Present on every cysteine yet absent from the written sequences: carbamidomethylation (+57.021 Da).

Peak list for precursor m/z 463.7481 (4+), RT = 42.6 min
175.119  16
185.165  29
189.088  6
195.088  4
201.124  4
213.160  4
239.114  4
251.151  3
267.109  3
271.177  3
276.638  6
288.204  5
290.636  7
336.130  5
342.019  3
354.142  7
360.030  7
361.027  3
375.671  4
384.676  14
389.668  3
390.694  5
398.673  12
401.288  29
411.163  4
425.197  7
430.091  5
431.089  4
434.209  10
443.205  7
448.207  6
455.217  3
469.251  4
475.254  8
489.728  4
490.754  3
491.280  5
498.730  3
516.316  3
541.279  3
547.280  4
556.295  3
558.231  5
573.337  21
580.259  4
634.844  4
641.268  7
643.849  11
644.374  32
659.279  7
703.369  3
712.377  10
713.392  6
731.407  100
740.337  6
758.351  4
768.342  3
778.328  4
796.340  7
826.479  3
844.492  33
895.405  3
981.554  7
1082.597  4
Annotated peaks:
175.119  y1
288.204  y2
401.288  y3
516.316  y4
573.337  y5
644.374  y6
731.407  y7
844.492  y8
981.554  y9
491.280  y9²⁺
1082.597  y10
643.849  y12²⁺
712.377  y13²⁺
475.254  y13³⁺
547.280  y15³⁺
213.160  b2
271.177  y2-NH3
713.392  y7-H2O
826.479  y8-H2O
634.844  y12-H2O²⁺
703.369  y13-H2O²⁺
185.165  a2
195.088  internal-HG
201.124  internal-LS
239.114  internal-TH
251.151  internal-HL
267.109  internal-EH
336.130  internal-SEH-H2O
354.142  internal-SEH
411.163  internal-SEHG
443.205  internal-HGFT
Top candidate: LVSEHGFTHLSAGDLLR (confidence 99%)
Calculated monoisotopic mass: 1850.9639 Da; Share of listed intensity explained: 68%; Bonds covered: 13 of 16; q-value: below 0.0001; Neutral mass: 1850.963 Da

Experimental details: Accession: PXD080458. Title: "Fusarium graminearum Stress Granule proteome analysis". Sample organism: Fusarium graminearum. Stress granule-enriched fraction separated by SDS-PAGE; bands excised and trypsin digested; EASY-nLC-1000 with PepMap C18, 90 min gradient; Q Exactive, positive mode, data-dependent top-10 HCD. The digest was prepared with trypsin. The measurements were made on Q Exactive.